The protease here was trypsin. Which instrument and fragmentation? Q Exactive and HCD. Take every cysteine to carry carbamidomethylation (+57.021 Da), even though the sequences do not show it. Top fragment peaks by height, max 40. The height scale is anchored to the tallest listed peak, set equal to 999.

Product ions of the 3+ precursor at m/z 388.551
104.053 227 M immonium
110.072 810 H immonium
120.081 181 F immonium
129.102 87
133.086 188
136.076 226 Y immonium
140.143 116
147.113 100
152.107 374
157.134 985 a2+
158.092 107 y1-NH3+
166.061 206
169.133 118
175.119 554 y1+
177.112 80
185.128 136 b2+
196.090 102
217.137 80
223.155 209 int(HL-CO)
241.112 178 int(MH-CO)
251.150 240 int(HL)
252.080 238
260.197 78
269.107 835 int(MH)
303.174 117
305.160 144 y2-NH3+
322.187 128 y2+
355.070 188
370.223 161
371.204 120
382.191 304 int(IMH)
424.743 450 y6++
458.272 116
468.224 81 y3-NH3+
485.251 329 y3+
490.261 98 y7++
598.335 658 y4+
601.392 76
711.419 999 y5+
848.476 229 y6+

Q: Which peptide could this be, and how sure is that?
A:
- AIMHLLYFR - 99%